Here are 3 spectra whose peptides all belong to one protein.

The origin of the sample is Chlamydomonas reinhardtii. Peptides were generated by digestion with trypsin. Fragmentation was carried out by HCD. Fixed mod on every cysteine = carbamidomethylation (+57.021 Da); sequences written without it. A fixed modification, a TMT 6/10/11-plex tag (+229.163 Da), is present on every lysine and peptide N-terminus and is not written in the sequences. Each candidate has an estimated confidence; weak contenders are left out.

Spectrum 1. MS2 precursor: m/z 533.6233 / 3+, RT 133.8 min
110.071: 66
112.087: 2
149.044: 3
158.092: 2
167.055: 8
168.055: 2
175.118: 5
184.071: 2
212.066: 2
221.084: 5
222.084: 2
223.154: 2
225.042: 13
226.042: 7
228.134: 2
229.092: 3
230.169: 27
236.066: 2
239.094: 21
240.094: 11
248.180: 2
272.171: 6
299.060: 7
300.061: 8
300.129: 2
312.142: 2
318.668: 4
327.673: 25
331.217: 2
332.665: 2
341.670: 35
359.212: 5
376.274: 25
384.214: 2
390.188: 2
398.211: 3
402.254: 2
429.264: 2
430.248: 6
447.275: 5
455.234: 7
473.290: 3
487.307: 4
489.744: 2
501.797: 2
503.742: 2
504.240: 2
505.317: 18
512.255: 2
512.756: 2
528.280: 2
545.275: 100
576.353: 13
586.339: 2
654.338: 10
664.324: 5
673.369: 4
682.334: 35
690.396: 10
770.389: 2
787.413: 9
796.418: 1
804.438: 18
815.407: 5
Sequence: EADHINNAEK
Match confidence: 99%
Not ruled out: -
What each peak is: 110.071 immonium H; 228.134 int(IN); 229.092 int(NN); 230.169 cleaved tag; 300.129 int(NNA); 331.217 a1; 332.665 b4-H2O++; 341.670 b4++; 359.212 b1; 376.274 y1; 398.211 b5++; 402.254 a2; 430.248 b2; 455.234 b6++; 487.307 y2-H2O; 503.742 b7-NH3++; 505.317 y2; 512.255 b7++; 512.756 b7++ iso1; 545.275 b3; 576.353 y3; 654.338 a4; 664.324 b4-H2O; 673.369 y4-NH3; 682.334 b4; 690.396 y4; 787.413 y5-NH3; 804.438 y5

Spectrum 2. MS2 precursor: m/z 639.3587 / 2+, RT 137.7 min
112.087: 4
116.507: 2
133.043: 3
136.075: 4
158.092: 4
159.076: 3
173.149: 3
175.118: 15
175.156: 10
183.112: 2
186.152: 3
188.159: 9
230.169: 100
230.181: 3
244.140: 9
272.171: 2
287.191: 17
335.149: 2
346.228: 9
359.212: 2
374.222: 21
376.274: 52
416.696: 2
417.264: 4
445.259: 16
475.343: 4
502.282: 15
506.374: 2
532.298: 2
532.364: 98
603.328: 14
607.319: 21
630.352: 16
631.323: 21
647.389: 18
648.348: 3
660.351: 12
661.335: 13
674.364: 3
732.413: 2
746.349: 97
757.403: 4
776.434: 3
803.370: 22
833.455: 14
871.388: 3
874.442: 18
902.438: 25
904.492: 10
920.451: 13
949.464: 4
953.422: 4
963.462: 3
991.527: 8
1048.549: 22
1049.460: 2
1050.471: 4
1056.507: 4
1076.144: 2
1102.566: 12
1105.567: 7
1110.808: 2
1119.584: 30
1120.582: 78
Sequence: GSAGEDGVK
Match confidence: 99%
Not ruled out: -
What each peak is: 159.076 int(SA); 230.169 cleaved tag; 287.191 b1; 346.228 a2; 374.222 b2; 376.274 y1; 417.264 a3; 445.259 b3; 475.343 y2; 502.282 b4; 532.364 y3; 603.328 a5; 630.352 prec-H2O++; 631.323 b5; 647.389 y4; 746.349 b6; 776.434 y5; 803.370 b7; 833.455 y6; 874.442 a8; 902.438 b8; 904.492 y7; 991.527 y8

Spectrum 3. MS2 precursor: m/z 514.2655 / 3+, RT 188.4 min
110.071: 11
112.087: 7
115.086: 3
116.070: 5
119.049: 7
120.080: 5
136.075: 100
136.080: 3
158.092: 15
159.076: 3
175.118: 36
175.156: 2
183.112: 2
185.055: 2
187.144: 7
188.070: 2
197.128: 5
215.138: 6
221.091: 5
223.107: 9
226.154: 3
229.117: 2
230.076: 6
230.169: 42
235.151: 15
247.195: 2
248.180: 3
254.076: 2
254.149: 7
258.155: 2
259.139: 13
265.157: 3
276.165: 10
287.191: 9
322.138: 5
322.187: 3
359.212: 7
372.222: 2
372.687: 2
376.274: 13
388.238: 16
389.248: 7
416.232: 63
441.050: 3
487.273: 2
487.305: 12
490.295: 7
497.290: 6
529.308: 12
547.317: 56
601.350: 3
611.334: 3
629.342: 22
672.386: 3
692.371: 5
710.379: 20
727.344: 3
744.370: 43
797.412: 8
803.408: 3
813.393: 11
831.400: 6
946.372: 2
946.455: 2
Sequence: GEVNDSYGTITR
Match confidence: 99%
Not ruled out: -
What each peak is: 112.087 immonium R-NH3; 136.075 immonium Y; 158.092 y1-NH3; 159.076 int(GT); 175.118 y1; 187.144 int(TI-CO); 197.128 int(TI-H2O); 215.138 int(TI); 221.091 int(YG); 229.117 int(EV); 230.076 int(ND); 230.169 cleaved tag; 258.155 y2-H2O; 259.139 y2-NH3; 265.157 y5-H2O++; 276.165 y2; 287.191 b1; 322.138 int(YGT); 372.222 y3-NH3; 388.238 a2; 389.248 y3; 416.232 b2; 487.305 a3; 490.295 y4; 497.290 b3-H2O; 529.308 y5-H2O; 547.317 y5; 601.350 a4; 611.334 b4-H2O; 629.342 b4; 692.371 y6-H2O; 710.379 y6; 727.344 b5-NH3; 744.370 b5; 797.412 y7; 803.408 a6; 813.393 b6-H2O; 831.400 b6

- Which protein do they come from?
  1,3-beta-glucan synthase (CHLRE_13g574900v5, A0A2K3CZX6).